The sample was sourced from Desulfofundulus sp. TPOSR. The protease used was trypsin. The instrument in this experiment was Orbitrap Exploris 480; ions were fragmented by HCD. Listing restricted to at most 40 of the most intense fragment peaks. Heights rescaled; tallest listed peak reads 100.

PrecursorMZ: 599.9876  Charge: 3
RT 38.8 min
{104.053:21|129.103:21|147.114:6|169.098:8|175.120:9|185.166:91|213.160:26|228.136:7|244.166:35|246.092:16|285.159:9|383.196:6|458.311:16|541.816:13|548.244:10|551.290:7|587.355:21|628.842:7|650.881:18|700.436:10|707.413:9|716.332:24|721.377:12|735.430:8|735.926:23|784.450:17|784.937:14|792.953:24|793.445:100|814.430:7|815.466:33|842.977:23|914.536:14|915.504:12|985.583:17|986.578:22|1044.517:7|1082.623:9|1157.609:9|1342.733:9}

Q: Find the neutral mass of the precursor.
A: Mass (neutral) 1796.941 Da, computed as (m/z − 1.00728) × 3.

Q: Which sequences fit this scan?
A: {"TLM(+15.99)GEPAPAVDLEALVR": 0.99}

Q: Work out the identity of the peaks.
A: y1 (175.120), y4 (458.311), y5 (587.355), y6 (700.436), y7 (815.466), y8 (914.536), y10 (1082.623), y10 2+ (541.816), b5 (548.244), b7 (716.332), int PAVD (383.196), Imm-M (104.053)